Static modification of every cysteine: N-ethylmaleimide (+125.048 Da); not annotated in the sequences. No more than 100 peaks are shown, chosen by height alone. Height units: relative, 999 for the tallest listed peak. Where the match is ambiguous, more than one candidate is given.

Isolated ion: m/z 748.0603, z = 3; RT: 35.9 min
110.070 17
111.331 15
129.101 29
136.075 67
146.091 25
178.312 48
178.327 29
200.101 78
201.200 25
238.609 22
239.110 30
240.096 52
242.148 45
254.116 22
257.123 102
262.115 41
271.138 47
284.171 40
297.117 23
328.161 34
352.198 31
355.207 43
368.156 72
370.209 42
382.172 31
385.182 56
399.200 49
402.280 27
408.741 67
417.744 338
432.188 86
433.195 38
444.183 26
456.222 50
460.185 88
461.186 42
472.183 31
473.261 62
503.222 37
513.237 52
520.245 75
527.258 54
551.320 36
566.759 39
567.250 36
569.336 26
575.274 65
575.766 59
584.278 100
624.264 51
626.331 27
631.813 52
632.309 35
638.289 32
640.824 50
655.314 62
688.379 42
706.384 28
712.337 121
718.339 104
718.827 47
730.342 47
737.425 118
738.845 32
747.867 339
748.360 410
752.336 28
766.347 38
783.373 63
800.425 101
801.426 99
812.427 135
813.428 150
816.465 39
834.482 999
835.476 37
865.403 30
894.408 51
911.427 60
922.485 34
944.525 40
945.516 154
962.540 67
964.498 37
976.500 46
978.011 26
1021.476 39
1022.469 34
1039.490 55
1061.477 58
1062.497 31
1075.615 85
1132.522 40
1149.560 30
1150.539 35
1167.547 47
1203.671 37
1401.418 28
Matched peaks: 110.07 immonium H | 129.10 y1-18 | 200.10 b2 | 242.15 internal QL | 254.12 b3-17 | 257.12 internal QQ | 271.14 b3 | 284.17 y2 | 328.16 internal AQQ | 355.21 y3 | 370.21 internal QQL | 382.17 b4-17 | 385.18 internal QQQ | 399.20 b4 | 408.74 y8-18^2 | 417.74 y8^2 | 456.22 internal AQQQ | 473.26 y9-17^2 | 513.24 internal QQQQ | 527.26 b5 | 551.32 y5-18 | 569.34 y5 | 638.29 b6-17 | 655.31 b6 | 737.43 y7 | 766.35 b7-17 | 783.37 b7 | 816.47 y8-18 | 834.48 y8 | 894.41 b8-17 | 911.43 b8 | 922.49 y16^2 | 944.53 y9-18 | 945.52 y9-17 | 962.54 y9 | 978.01 y17-17^2 | 1021.48 b9-18 | 1039.49 b9 | 1075.62 y10 | 1149.56 b10-18 | 1150.54 b10-17 | 1167.55 b10 | 1203.67 y11
ID: QAAQQQQQQQLQPPATLAHK (confident, 99%)
Modified residues: none
Elemental formula: C95H156N32O31
Calculated mass: 2241.1614 Da
Precursor mass error: -1.0 ppm
Intensity explained: 50%
From protein: Putative 20S cyclosome subunit BimA/Nuc2/Cdc27 (FGENESH: predicted gene_7.38, A0A0K3CGU5)
Protein positions: 6-25
Protein's organism: Rhodotorula toruloides
Precursor neutral mass: 2241.159 Da
Stretches of unproven order: Q1-A2, P14-A15, T16-L17, H19-K20

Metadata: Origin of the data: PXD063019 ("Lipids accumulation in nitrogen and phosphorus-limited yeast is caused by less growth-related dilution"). Species listed for the study: Yarrowia lipolytica and Rhodotorula toruloides. Recorded for this sample: strain: IFO0880; material: cells; method: label-free data-dependent acquisition, Orbitrap Fusion Lumos. Peptides were produced with trypsin as the protease. Fragmentation = HCD.